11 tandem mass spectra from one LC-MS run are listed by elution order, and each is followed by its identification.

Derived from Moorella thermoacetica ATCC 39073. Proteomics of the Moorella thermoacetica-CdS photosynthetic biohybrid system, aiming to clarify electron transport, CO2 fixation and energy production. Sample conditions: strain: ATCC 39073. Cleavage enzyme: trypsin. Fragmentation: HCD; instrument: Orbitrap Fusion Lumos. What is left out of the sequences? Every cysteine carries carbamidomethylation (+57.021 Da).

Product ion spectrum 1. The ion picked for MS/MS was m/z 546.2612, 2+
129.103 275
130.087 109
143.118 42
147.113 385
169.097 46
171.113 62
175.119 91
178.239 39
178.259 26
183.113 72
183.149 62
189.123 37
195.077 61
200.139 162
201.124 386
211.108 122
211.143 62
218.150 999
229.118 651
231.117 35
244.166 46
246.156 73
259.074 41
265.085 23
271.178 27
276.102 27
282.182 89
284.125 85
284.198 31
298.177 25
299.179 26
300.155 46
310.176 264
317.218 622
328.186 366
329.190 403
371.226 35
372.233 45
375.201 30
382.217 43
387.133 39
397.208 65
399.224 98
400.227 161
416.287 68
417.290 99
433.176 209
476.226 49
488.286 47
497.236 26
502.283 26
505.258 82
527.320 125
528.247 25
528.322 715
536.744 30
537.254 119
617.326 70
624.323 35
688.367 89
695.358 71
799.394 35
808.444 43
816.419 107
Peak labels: 175.119 (y1 +R) | 246.156 (y2 +A) | 375.201 (y3 +E) | 488.286 (y4 +L) | 617.326 (y5 +E) | 688.367 (y6 +A) | 816.419 (y7 +Q) | 276.102 (b2 +QM[Oxidation]) | 799.394 (y7-NH3) | 259.074 (b2-NH3) | 387.133 (b3-NH3) | 537.254 (parent-H2O++)
Top candidate: QM[Oxidation]QAELEAR, probability 90%
Modifications: oxidation on M2
Precursor mass error: +0.1 ppm
Intensity explained: 9%
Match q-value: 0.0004

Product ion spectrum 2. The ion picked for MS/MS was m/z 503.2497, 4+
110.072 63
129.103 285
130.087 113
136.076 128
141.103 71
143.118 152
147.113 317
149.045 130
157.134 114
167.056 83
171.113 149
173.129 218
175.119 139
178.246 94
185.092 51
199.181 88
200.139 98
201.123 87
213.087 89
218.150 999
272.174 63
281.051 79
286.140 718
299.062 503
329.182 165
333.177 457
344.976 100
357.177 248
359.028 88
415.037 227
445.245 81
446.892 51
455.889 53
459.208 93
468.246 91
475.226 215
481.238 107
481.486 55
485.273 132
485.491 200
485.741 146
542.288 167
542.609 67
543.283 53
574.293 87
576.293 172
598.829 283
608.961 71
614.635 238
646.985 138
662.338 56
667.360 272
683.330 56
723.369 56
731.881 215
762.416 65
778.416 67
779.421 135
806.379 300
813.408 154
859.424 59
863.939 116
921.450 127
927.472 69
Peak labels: 175.119 (y1 +R) | 475.226 (y4 +GNE) | 574.293 (y5 +V) | 927.472 (y8 +PQQ) | 542.288 (y9++ +R) | 598.829 (y10++ +I) | 667.360 (y11++ +H) | 445.245 (y11+++) | 731.881 (y12++ +E) | 813.408 (y13++ +Y) | 542.609 (y13+++) | 863.939 (y14++ +T) | 576.293 (y14+++) | 921.450 (y15++ +D) | 614.635 (y15+++) | 646.985 (y16+++ +P) | 485.491 (y16++++) | 723.369 (y12-NH3++) | 141.103 (a2) | 110.072 (immonium H) | 136.076 (immonium Y) | 485.741 (y16++++ 13C)
Top candidate: APDTYEHIRPQQVGNER, probability 99%
Modifications: none
Precursor mass error: -0.9 ppm
Intensity explained: 31%
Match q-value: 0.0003

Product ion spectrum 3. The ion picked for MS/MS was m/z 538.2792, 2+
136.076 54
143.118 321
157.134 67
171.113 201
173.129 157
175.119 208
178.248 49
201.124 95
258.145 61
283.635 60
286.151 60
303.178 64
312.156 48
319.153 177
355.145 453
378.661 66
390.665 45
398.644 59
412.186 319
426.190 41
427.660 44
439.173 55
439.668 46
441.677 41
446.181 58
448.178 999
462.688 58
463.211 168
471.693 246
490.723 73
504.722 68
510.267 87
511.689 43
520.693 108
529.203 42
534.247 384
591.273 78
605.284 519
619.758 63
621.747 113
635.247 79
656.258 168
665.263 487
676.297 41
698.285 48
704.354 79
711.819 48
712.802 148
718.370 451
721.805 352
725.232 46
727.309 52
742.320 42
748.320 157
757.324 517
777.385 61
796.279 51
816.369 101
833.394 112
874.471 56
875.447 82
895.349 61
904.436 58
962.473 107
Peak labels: 875.447 (y7) | 962.473 (y8 +S) | 201.124 (b2 +LS) | 312.156 (b3-H2O) | 173.129 (a2)
Top candidate: LSEEEIIDK, probability 90%
Modifications: none
Precursor mass error: -0.6 ppm
Intensity explained: 5%
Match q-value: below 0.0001

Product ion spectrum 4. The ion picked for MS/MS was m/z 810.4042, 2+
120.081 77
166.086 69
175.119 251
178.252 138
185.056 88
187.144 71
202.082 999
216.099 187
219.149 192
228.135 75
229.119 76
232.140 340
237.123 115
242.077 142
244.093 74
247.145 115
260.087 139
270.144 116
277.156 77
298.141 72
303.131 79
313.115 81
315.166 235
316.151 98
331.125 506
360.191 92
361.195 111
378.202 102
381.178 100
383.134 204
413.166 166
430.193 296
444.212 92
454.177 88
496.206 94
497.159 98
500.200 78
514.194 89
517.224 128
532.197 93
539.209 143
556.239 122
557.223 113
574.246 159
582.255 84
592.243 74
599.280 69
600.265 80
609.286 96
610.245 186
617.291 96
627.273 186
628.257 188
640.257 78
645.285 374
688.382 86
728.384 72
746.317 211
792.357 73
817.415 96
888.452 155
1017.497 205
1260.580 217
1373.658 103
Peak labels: 175.119 (y1 +R) | 817.415 (y7) | 888.452 (y8 +A) | 1017.497 (y9 +E) | 1260.580 (y11 +DQ) | 1373.658 (y12 +L) | 247.145 (b2 +FV) | 219.149 (a2) | 120.081 (immonium F)
Top candidate: FVLDQEAEQQGTVR, probability 99%
Modifications: none
Precursor mass error: -0.8 ppm
Intensity explained: 15%
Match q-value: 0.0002

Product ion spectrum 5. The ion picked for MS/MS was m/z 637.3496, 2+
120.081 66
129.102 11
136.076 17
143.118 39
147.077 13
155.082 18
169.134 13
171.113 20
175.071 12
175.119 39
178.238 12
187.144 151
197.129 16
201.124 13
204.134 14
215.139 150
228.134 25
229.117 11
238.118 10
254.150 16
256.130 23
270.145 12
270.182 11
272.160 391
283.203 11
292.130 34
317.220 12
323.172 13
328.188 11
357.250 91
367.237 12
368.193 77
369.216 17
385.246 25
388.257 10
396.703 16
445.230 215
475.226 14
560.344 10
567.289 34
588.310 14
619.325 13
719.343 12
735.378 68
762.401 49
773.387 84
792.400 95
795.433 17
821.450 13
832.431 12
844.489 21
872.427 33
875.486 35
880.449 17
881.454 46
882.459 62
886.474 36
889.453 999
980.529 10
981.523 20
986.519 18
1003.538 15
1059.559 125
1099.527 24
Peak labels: 175.119 (y1 +R) | 567.289 (y5) | 735.378 (y7 +PA) | 368.193 (y7++) | 792.400 (y8 +G) | 396.703 (y8++) | 889.453 (y9 +P) | 445.230 (y9++) | 1059.559 (y11 +GL) | 215.139 (b2 +TL) | 272.160 (b3 +G) | 385.246 (b4 +L) | 872.427 (y9-NH3) | 197.129 (b2-H2O) | 254.150 (b3-H2O) | 367.237 (b4-H2O) | 980.529 (b11-H2O) | 187.144 (a2) | 357.250 (a4) | 143.118 (int. LG-CO) | 155.082 (int. PG) | 171.113 (int. LG) | 292.130 (int. AGY) | 323.172 (int. PGPA) | 136.076 (immonium Y)
Top candidate: TLGLPGPAGYATR, probability 99%
Modifications: none
Precursor mass error: +1.6 ppm
Intensity explained: 76%
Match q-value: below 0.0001
Likely co-fragmented peptide: VSSLIGQIANDR (2+), giving 475.226 (y4) | 588.310 (y5) | 773.387 (y7) | 886.474 (y8)

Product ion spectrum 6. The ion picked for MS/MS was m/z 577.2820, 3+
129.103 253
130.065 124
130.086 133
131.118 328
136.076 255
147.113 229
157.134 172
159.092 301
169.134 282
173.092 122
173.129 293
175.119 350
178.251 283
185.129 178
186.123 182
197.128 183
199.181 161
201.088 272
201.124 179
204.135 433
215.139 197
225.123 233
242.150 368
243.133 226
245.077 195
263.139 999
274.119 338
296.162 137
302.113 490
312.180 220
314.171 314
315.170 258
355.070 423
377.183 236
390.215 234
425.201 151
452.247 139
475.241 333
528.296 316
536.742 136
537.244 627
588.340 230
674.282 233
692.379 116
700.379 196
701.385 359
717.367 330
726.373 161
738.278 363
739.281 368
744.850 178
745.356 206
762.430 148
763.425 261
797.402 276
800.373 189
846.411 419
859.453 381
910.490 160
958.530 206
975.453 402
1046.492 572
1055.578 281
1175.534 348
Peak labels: 175.119 (y1 +R) | 312.180 (y2 +H) | 475.241 (y3 +Y) | 717.367 (y5 +EL) | 846.411 (y6 +E) | 975.453 (y7 +E) | 1046.492 (y8 +A) | 1175.534 (y9 +E) | 744.850 (y12++ +EAL) | 242.150 (b2 +LQ) | 800.373 (y13-NH3++) | 225.123 (b2-NH3) | 425.201 (b4-NH3) | 296.162 (int. EAL-H2O) | 314.171 (int. EAL) | 136.076 (immonium Y) | 745.356 (y12++ 13C)
Top candidate: LQEALEAEEELYHR, probability 90%
Modifications: none
Precursor mass error: -4.5 ppm
Intensity explained: 28%
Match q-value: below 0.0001

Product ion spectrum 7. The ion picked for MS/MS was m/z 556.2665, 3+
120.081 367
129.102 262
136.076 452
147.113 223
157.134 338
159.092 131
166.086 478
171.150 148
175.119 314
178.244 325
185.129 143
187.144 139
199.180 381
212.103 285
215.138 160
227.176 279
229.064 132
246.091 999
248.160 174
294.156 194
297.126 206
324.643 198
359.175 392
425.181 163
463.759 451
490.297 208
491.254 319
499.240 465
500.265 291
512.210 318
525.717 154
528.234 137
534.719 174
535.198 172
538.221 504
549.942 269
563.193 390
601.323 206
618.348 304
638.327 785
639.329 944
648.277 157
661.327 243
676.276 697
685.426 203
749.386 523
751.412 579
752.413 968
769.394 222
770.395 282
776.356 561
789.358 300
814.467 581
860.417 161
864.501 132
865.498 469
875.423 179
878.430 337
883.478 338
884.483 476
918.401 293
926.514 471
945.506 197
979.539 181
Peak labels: 147.113 (y1 +K) | 248.160 (y2 +T) | 618.348 (y5 +QEI) | 749.386 (y6 +M) | 878.430 (y7 +E) | 563.193 (b4) | 676.276 (b5 +I) | 789.358 (b6 +L) | 918.401 (b7 +E) | 129.102 (y1-H2O) | 601.323 (y5-NH3) | 860.417 (y7-H2O) | 535.198 (a4) | 648.277 (a5) | 136.076 (immonium Y)
Top candidate: M[Oxidation]DHYILEMQEITK, probability 98%
Modifications: oxidation on M1
Precursor mass error: +2.1 ppm
Intensity explained: 22%
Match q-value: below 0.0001
Taxon: Moorella thermoacetica
Likely co-fragmented peptide: MNILFTSAGR (2+), giving 175.119 (y1) | 246.091 (b2) | 359.175 (b3) | 638.327 (y6) | 751.412 (y7) | 864.501 (y8)

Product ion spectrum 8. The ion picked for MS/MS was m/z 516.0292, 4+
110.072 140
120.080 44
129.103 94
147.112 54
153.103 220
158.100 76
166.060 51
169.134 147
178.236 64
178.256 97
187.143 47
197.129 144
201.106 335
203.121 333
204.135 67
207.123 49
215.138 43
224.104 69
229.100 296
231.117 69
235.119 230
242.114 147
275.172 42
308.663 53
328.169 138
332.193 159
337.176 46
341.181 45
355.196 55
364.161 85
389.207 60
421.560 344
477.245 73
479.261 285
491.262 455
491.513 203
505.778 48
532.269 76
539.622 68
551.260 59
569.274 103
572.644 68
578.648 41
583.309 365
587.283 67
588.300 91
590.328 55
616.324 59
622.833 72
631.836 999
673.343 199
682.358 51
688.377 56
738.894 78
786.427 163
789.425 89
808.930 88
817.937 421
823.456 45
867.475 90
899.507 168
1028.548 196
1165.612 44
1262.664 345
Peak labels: 147.112 (y1 +K) | 204.135 (y2 +G) | 275.172 (y3 +A) | 332.193 (y4 +G) | 479.261 (y5 +F) | 616.324 (y6 +H) | 308.663 (y6++) | 673.343 (y7 +G) | 337.176 (y7++) | 786.427 (y8 +I) | 899.507 (y9 +I) | 1028.548 (y10 +E) | 1165.612 (y11 +H) | 583.309 (y11++) | 389.207 (y11+++) | 1262.664 (y12 +P) | 631.836 (y12++) | 421.560 (y12+++) | 688.377 (y13++ +I) | 738.894 (y14++ +T) | 789.425 (y15++ +T) | 817.937 (y16++ +G) | 867.475 (y17++ +V) | 578.648 (y17+++) | 491.262 (y19++++ +PM) | 197.129 (b2 +VP) | 328.169 (b3 +M) | 129.103 (y1-H2O) | 505.778 (y10-H2O++) | 622.833 (y12-H2O++) | 808.930 (y16-H2O++) | 169.134 (a2) | 187.143 (int. TI-CO) | 201.106 (int. PM-CO) | 203.121 (int. MV-CO) | 207.123 (int. PH-CO) | 215.138 (int. TI) | 229.100 (int. PM) | 231.117 (int. MV) | 235.119 (int. PH) | 364.161 (int. PHE) | 477.245 (int. IPHE) | 587.283 (int. PMVGTT) | 590.328 (int. PHEII) | 110.072 (immonium H) | 120.080 (immonium F) | 491.513 (y19++++ 13C)
Top candidate: VPMVGTTIPHEIIGHFGAGK, probability 99%
Modifications: none
Precursor mass error: -0.0 ppm
Intensity explained: 85%
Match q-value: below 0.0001
Taxon: Moorella thermoacetica

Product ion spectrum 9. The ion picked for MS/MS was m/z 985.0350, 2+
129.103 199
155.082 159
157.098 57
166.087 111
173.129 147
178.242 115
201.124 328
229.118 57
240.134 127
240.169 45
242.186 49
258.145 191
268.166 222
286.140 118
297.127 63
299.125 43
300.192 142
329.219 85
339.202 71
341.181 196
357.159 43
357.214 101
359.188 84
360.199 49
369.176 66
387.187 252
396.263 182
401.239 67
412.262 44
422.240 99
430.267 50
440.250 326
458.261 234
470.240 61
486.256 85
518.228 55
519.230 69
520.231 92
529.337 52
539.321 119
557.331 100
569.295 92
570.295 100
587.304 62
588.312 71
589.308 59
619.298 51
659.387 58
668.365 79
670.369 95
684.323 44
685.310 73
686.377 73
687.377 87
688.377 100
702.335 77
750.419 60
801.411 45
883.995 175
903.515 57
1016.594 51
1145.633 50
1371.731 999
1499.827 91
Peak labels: 659.387 (y6) | 903.515 (y8 +MI) | 1016.594 (y9 +I) | 1145.633 (y10 +E) | 1371.731 (y12 +PE) | 686.377 (y12++) | 1499.827 (y13 +K) | 750.419 (y13++) | 883.995 (y16++ +PGL) | 357.159 (b4) | 470.240 (b5 +L) | 240.134 (int. LSG-H2O) | 258.145 (int. LSG) | 268.166 (int. PGL) | 339.202 (int. APGL) | 396.263 (int. PGLK)
Top candidate: MAPGLKPEEIMIINLSGR, probability 90%
Modifications: none
Precursor mass error: +0.9 ppm
Intensity explained: 34%
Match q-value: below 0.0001

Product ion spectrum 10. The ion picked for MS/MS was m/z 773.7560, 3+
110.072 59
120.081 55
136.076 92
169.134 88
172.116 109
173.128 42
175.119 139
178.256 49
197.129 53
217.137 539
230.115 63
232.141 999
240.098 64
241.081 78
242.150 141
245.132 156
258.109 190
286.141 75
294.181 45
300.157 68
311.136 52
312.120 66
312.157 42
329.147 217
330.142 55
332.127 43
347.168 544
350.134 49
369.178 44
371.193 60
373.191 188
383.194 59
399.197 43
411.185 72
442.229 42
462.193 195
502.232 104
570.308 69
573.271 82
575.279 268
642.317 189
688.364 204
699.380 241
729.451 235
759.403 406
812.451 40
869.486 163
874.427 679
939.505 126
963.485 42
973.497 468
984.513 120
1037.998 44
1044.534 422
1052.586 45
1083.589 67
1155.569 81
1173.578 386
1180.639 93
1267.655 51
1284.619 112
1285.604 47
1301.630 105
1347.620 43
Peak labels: 175.119 (y1 +R) | 699.380 (y6) | 812.451 (y7 +I) | 869.486 (y8 +G) | 984.513 (y9 +D) | 1083.589 (y10 +V) | 1180.639 (y11 +P) | 1267.655 (y12 +S) | 570.308 (b5) | 939.505 (b9) | 1052.586 (b10 +I) | 110.072 (immonium H) | 136.076 (immonium Y)
Top candidate: GLYHVLQGAISPVDGIGPEQLR, probability 90%
Modifications: none
Precursor mass error: +3.4 ppm
Intensity explained: 13%
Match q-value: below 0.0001

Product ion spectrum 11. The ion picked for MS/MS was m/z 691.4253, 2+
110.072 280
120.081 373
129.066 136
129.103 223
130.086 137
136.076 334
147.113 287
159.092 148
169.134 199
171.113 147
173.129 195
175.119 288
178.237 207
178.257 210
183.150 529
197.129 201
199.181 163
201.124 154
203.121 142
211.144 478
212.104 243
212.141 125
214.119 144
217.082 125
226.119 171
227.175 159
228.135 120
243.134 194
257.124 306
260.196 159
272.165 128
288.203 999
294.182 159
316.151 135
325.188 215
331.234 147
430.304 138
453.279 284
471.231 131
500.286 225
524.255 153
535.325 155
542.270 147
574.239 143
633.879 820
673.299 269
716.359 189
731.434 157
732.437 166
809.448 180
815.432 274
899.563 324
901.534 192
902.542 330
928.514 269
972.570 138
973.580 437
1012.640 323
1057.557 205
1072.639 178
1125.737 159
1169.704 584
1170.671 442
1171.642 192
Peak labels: 147.113 (y1 +K) | 260.196 (y2 +I) | 331.234 (y3 +A) | 430.304 (y4 +V) | 899.563 (y8) | 1012.640 (y9 +L) | 1125.737 (y10 +L) | 129.066 (b2 +GA) | 257.124 (b3 +Q) | 129.103 (y1-H2O) | 130.086 (y1-NH3)
Top candidate: GAQLLENIIVAIK, probability 90%
Modifications: none
Precursor mass error: +1.4 ppm
Intensity explained: 15%
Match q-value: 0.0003